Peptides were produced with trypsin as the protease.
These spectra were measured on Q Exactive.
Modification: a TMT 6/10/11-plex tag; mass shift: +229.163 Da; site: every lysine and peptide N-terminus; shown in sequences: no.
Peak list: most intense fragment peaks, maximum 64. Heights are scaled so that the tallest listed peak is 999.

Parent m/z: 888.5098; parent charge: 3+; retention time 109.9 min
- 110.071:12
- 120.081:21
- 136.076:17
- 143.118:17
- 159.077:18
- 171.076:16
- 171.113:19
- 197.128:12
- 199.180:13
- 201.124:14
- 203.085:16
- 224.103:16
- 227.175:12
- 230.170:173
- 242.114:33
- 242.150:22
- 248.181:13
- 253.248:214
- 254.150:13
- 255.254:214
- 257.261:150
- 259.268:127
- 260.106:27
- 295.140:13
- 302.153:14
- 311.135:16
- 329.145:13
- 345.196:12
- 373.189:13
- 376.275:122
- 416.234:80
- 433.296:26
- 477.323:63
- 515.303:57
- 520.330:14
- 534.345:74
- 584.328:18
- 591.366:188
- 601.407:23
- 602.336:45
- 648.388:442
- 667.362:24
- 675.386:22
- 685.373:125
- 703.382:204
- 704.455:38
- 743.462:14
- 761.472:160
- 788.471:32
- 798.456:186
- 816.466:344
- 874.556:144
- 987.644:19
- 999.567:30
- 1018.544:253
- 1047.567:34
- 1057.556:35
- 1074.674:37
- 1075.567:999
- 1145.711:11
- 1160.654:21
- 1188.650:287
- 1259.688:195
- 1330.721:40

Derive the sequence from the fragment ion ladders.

From precursor m/z 888.5098 and charge 3+, the neutral mass comes to 2662.508 Da.

y ladder (C-terminus first), start = water + proton (19.018):
y1 376.275: +357.257 = K(+229.16)
y2 477.323: +101.048 = T
y3 534.345: +57.022 = G
y4 591.366: +57.021 = G
y5 648.388: +57.022 = G
y6 761.472: +113.084 = L/I
y7 874.556: +113.084 = L/I
y8 987.644: +113.088 = L/I
y9 1074.674: +87.030 = S
y10 1145.711: +71.037 = A
What is left from the last y ion to MH+: 1517.80 = a gap that this step does not resolve

b-ion ladder, read starting at the N-terminus, from a single proton (1.007):
b 416.234: +415.227 = possibly W, or A + D, or E + G, after taking off the terminal +229.16
b 515.303: +99.069 = V
b 602.336: +87.033 = S
b 703.382: +101.046 = T
b 816.466: +113.084 = L/I
b 1018.544: +202.078 = possibly A + M, or C + V, or D + S, or T + T
b 1075.567: +57.023 = G
b 1188.650: +113.083 = L/I
b 1259.688: +71.038 = A
b 1330.721: +71.033 = A

b 1330.721 plus y 1145.711 differs from the neutral mass plus two protons by 188.09 = possibly S + T

What the steps support is <415.227>VSTL<202.078>GLAA<188.09>ASLLLGGGTK; they leave the rest open. Each L may be isoleucine.

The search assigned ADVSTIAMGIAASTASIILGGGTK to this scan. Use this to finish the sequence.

415.227 = [+229.1629]-AD (calculated 415.227)
202.078 = AM (calculated 202.078)
188.09 = ST (calculated 188.080)
Whole peptide: calculated 2662.498 Da, measured 2662.508.

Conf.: 99%
Ions assigned: {"b9": 1075.567, "y5": 648.388, "b6": 816.466, "b10": 1188.650, "b8": 1018.544, "b5": 703.382, "b11": 1259.688, "y4": 591.366, "b6-H2O": 798.456, "cleaved tag": 230.170, "y6": 761.472, "y7": 874.556, "b5-H2O": 685.373, "y1": 376.275, "b2": 416.234, "y3": 534.345, "y2": 477.323, "b3": 515.303, "b4": 602.336, "b12": 1330.721, "y9": 1074.674, "b9-H2O": 1057.556, "a9": 1047.567, "a6": 788.471, "internal-AMG": 260.106, "a5": 675.386, "internal-GIA": 242.150, "a10": 1160.654, "internal-GI": 171.113, "y8": 987.644, "b4-H2O": 584.328, "internal-AS": 159.077, "internal-GI-CO": 143.118, "internal-AM": 203.085, "internal-SI": 201.124, "y6-H2O": 743.462, "internal-MGI": 302.153, "internal-IAMG": 373.189, "internal-II-CO": 199.180, "internal-II": 227.175, "y10": 1145.711}